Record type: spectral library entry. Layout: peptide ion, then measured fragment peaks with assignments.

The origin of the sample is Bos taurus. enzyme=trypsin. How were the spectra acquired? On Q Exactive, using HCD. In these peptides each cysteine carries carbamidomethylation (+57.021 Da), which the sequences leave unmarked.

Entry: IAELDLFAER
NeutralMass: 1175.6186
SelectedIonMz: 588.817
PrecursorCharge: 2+
MZ: [215.9187, 992.5018, 157.1336, 185.1282, 750.3784, 863.4686, 1063.5397, 303.9804, 522.2679, 175.1189, 864.4607, 314.1717, 635.3464, 201.1230, 201.0866, 729.4578, 375.1984, 377.2020, 233.1647, 185.1645, 851.4026, 147.1125, 709.3816, 159.0915, 211.1447, 199.1806, 141.1026, 215.1385, 822.4429, 197.1281, 862.4688, 690.2987, 952.4695, 803.3802, 453.2410, 183.1115, 820.4291, 227.1755, 169.1338, 596.2811, 204.1346, 425.2353, 170.0596, 650.3075, 457.6284, 153.4164, 294.1798, 143.1177, 178.8475]
abundance: [100, 56, 38, 38, 38, 33, 27, 26, 24, 20, 20, 20, 18, 16, 15, 15, 15, 14, 14, 14, 13, 13, 11, 10, 10, 10, 10, 9, 9, 9, 9, 9, 8, 8, 8, 8, 8, 8, 8, 7, 7, 7, 7, 7, 7, 7, 7, 7, 6]
ion: [null, "y8", "a2", "b2", "y6", "y7", "y9", null, "y4", "y1", null, "b3", "y5", null, "internal AE", null, "y3", null, null, null, null, null, null, null, null, null, null, null, null, null, null, null, null, null, null, null, null, null, null, null, null, null, null, null, null, null, null, null, null]
Chance of being right: 99%

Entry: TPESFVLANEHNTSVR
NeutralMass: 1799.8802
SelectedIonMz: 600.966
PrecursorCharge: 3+
MZ: [486.2844, 971.5606, 215.7995, 201.1234, 485.7831, 746.4545, 229.1180, 813.3489, 147.1126, 226.1186, 260.1969, 567.2870, 199.1080, 737.3793, 303.9910, 694.3558, 745.4401, 570.7900, 759.4332, 171.1126, 342.1652, 956.4538, 173.1281, 613.2725, 970.5485, 514.2518, 215.8251, 477.2716, 1027.4917, 301.1875, 943.5082, 713.3683, 175.1197, 935.5082, 227.1016, 361.2053, 576.3071, 874.4994, 675.4124, 486.2059, 802.3947, 595.2912, 870.4699, 684.3102, 801.9046, 620.3201, 594.2827, 688.3919, 1140.5856, 357.1877, 591.2979, 717.3949, 792.8809, 207.1126, 887.4880, 297.1571, 275.1245, 712.3694, 244.1637, 693.8644, 334.1769, 793.3961, 484.2324, 674.4044]
abundance: [100, 33, 26, 26, 25, 20, 16, 16, 16, 15, 12, 12, 11, 10, 9, 9, 9, 9, 9, 8, 8, 8, 8, 7, 7, 7, 7, 7, 7, 7, 6, 6, 6, 6, 5, 5, 5, 5, 5, 5, 5, 5, 5, 4, 4, 4, 4, 4, 4, 4, 4, 4, 4, 4, 4, 4, 4, 4, 4, 4, 4, 4, 3, 3]
ion: [null, null, null, null, null, null, null, null, null, null, null, "y15³⁺", "b2", "y13²⁺", null, null, null, "y10²⁺", null, "a2", null, "y8", null, null, null, "y9²⁺", null, null, "y9", null, null, "y6", "y1", null, null, null, "y5", null, null, null, null, "p-NH3³⁺", null, null, "y14²⁺", "y11²⁺", null, null, "y10", "y6²⁺", null, null, "y14-H2O²⁺", null, null, null, null, null, null, "y12²⁺", null, "y14-NH3²⁺", null, null]
Chance of being right: 99%

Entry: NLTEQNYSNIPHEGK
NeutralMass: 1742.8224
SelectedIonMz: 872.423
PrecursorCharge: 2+
MZ: [498.2245, 497.2235, 567.2890, 470.2318, 469.2279, 333.1537, 215.9938, 611.3094, 376.2267, 726.3311, 654.3344, 375.2220, 496.2160, 468.2248, 854.4399, 540.2866, 583.3172, 855.4260, 216.0183, 262.1389, 566.2877, 539.2870, 582.3113, 653.3299, 303.9795, 725.3552, 200.1395, 538.2833, 610.3052, 278.1136, 594.2854, 837.4077, 863.4102, 228.1339, 881.4521, 565.2859, 593.2788, 581.3092, 1158.5583, 709.3076, 549.2812, 863.9003, 592.2879, 349.1492, 652.3300, 463.2356, 630.3619, 462.2375, 392.2029, 311.1733, 374.2389, 147.1132, 508.2295, 637.3119, 251.1222, 250.1192, 541.2980, 1177.5460, 440.2157, 329.1813, 708.3280, 1286.6060, 922.8722, 759.3566]
abundance: [100, 100, 84, 79, 70, 68, 63, 53, 50, 49, 48, 47, 47, 47, 45, 41, 41, 40, 37, 34, 32, 31, 30, 29, 29, 27, 25, 22, 22, 21, 21, 20, 20, 20, 19, 18, 16, 16, 16, 15, 13, 13, 13, 13, 13, 12, 12, 12, 11, 11, 11, 11, 11, 10, 10, 10, 10, 10, 9, 9, 9, 9, 9, 9]
ion: [null, null, "y5", "y4", null, null, null, null, null, null, null, null, null, null, null, null, null, null, null, null, null, null, null, null, null, null, "a2", null, null, null, null, null, "p-H2O²⁺", "b2", "y8", null, null, null, "y10", null, "y5-H2O", "p-NH3²⁺", null, null, null, null, null, null, null, "b3-H2O", null, "y1", null, null, null, null, null, "b10", "b4-H2O", "b3", "y12²⁺", "y11", null, null]
Chance of being right: 99%

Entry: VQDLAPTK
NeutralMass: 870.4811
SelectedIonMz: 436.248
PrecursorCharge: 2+
MZ: [345.2134, 644.3614, 755.3929, 702.3890, 399.6516, 490.2521, 175.1189, 197.1285, 271.6560, 228.1343, 473.2843, 542.3044, 772.4190, 215.8142, 143.1178, 215.1389, 557.3416, 416.2509, 377.7069, 155.0815, 156.0893, 211.1075, 522.2653, 289.1618, 554.7732, 147.1130, 171.1127, 545.7679, 529.3344, 371.6459, 225.0981, 475.7442, 375.1996, 643.2173, 629.3394, 601.3460, 445.2516, 583.1827, 596.2820, 426.7397, 613.3077, 157.1336, 432.2258, 726.3922, 532.2844, 686.3428, 327.2037, 279.1741, 340.1494, 244.0927, 199.1075, 439.7254, 194.0814, 569.2700, 402.2457, 248.1608, 183.0768, 769.3458, 456.2566, 343.1628, 225.1239, 230.1143, 628.3755, 565.1688]
abundance: [100, 94, 40, 39, 34, 33, 32, 29, 26, 25, 25, 25, 25, 23, 23, 22, 21, 21, 20, 20, 20, 19, 19, 19, 19, 18, 17, 17, 17, 16, 14, 14, 14, 14, 14, 14, 13, 13, 12, 12, 11, 11, 11, 10, 10, 10, 10, 9, 9, 8, 8, 8, 8, 8, 8, 8, 8, 8, 8, 7, 7, 7, 7, 7]
ion: ["y3", "y6", "y7-NH3", null, null, null, null, null, null, "b2", null, null, "y7", null, null, null, null, "y4", "y7-H2O²⁺", null, null, "b2-NH3", null, null, null, "y1", null, null, "y5", null, null, null, null, null, null, null, null, null, null, null, null, null, null, null, null, null, "y3-H2O", null, null, null, null, null, null, null, null, "y2", null, null, null, "b3", null, null, null, null]
Chance of being right: 99%